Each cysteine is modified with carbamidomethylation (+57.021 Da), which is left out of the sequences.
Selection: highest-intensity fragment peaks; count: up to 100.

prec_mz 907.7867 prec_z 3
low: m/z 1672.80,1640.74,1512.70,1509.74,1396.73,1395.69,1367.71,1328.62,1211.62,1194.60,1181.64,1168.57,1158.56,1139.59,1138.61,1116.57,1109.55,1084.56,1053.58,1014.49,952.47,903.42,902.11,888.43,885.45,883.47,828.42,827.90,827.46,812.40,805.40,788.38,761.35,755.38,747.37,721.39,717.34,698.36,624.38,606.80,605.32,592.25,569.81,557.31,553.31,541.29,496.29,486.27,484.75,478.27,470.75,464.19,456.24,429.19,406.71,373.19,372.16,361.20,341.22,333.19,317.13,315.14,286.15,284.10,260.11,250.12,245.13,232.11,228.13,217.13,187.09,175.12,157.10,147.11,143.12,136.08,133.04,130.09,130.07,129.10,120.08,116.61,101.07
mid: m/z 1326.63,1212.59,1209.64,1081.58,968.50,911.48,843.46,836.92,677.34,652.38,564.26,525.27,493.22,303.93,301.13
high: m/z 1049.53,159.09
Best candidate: REPLGVCVGIGAWNYPFQIACWK (confidence 0.99)
PTMs: only the fixed ones; Elemental formula: C126H185N33O31S2; Precursor error: +1.0 ppm; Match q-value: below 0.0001; Source protein: 4-trimethylaminobutyraldehyde dehydrogenase (Aldh9a1, Q9JLJ2); Observed mass: 2720.338 Da
What each peak is: y1 at 147.11; y2 at 333.19; y3 at 493.22; y4 at 564.26; y5 at 677.34; y6 at 805.40; y7 at 952.47; y8 at 1049.53; y8^2 at 525.27; y9 at 1212.59; y9^2 at 606.80; y10 at 1326.63; y11 at 1512.70; y13 at 1640.74; b2 at 286.15; b4 at 496.29; b5 at 553.31; b6 at 652.38; b7 at 812.40; b7^2 at 406.71; b8 at 911.48; b8^2 at 456.24; b9 at 968.50; b9^2 at 484.75; b10 at 1081.58; b10^2 at 541.29; b11 at 1138.61; b11^2 at 569.81; b12 at 1209.64; b12^2 at 605.32; b13^2 at 698.36; b14^2 at 755.38; b15 at 1672.80; b15^2 at 836.92; b16^2 at 885.45; y1-18 at 129.10; y1-17 at 130.09; y6-17 at 788.38; b4-18 at 478.27; b15-18^2 at 827.90; b15-17^2 at 828.42; b18-17^2 at 1014.49; a6 at 624.38; a12 at 1181.64; precursor-17^3 at 902.11; internal GV at 157.10; internal PF-28 at 217.13; internal GIG at 228.13; internal VC-28 at 232.11; internal PF at 245.13; internal VC at 260.11; internal WN at 301.13; internal GAW at 315.14; internal GVC at 317.13; internal AWN at 372.16; internal PFQ at 373.19; internal GAWN at 429.19; internal WNY at 464.19; internal PFQI at 486.27; internal PFQIA at 557.31; internal PFQIAC at 717.34; Imm-Q at 101.07; Imm-F at 120.08; Imm-C(cam) at 133.04; Imm-Y at 136.08; Imm-W at 159.09

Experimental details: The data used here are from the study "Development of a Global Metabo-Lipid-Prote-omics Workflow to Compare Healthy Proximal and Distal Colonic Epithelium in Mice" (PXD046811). The sample material stems from Mus musculus. MTBE/MeOH/NH4Cl extraction; protein pellet lysed in urea, reduced, alkylated, trypsin digested, C18 desalted; nanoLC Q Exactive HF-X, DDA, positive mode. Sample details: genotype: wild type; health: healthy. Protein digestion was performed with trypsin. Instrument and fragmentation method: Q Exactive HF-X, HCD.